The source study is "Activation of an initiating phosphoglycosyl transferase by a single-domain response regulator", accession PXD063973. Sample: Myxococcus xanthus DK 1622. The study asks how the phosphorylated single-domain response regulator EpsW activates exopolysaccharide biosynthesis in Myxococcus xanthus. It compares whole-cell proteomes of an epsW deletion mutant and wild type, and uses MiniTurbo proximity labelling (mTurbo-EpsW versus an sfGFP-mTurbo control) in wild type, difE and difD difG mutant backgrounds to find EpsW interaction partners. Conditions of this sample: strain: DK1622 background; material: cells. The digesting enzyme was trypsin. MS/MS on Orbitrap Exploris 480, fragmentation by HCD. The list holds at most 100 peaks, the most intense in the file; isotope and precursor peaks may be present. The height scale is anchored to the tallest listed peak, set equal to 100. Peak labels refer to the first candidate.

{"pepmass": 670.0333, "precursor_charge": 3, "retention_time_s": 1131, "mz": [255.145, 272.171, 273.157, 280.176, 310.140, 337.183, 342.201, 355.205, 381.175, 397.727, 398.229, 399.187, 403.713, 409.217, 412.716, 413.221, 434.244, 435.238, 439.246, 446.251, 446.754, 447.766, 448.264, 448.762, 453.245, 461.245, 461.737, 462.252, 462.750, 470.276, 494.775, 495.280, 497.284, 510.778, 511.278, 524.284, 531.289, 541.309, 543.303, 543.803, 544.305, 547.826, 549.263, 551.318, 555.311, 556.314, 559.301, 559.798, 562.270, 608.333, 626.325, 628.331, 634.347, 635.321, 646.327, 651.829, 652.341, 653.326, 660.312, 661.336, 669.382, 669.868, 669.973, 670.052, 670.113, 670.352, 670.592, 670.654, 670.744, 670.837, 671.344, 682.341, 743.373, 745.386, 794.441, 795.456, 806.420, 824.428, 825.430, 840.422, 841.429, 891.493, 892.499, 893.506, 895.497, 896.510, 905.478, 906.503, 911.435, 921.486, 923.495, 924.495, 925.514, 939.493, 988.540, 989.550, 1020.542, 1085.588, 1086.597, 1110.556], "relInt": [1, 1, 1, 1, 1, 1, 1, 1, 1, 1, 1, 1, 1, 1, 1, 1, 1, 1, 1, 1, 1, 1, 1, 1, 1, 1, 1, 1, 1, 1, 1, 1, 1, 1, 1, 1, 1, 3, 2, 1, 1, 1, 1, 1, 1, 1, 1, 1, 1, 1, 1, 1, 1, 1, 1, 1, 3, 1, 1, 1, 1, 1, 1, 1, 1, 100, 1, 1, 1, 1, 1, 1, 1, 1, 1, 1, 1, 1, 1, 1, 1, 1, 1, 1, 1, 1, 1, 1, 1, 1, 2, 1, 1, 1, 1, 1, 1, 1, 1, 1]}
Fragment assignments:
- b2, 280.176
- internal PPD, 310.140
- b7 2+, 355.205
- internal APPD, 381.175
- y8 2+, 397.727
- y8 2+ isotope, 398.229
- b8-H2O 2+, 403.713
- internal HASL, 409.217
- b8 2+, 412.716
- b8 2+ isotope, 413.221
- y9 2+, 446.251
- y9 2+ isotope, 446.754
- b9-H2O 2+, 453.245
- b9 2+, 462.252
- b9 2+ isotope, 462.750
- y10 2+, 494.775
- y10 2+ isotope, 495.280
- b10 2+, 510.778
- b10 2+ isotope, 511.278
- internal PPPPAA, 531.289
- y11 2+, 543.303
- y11 2+ isotope, 543.803
- y11 2+ 2nd isotope, 544.305
- internal PAAPPD, 549.263
- y5, 555.311
- y5 isotope, 556.314
- b11 2+, 559.301
- b11 2+ isotope, 559.798
- y6-H2O, 608.333
- y8, 794.441
- b8-H2O, 806.420
- b8, 824.428
- b8 isotope, 825.430
- y9, 891.493
- y9 isotope, 892.499
- y9 2nd isotope, 893.506
- a9, 895.497
- b9-H2O, 905.478
- b9, 923.495
- b9 isotope, 924.495
- y10, 988.540
- y10 isotope, 989.550
- b10, 1020.542
- y11, 1085.588
- y11 isotope, 1086.597
Suggested sequence: K(me)HASLTGDVPPPPAAPPDVK
Est. probability: 85%
Chemical formula: C91H146N24O27 | Calculated monoisotopic mass: 2007.0789 Da | Mass error: -0.4 ppm | Explained intensity: 10% | Cleavages seen: 8 of 19 | Source protein: Uncharacterized protein (MXAN_2454, Q1D9J9) | Protein positions: 151-170 | Protein's organism: Myxococcus xanthus | Order taken from the database: K1-H2, A3-G7, P13-A15, P16-K20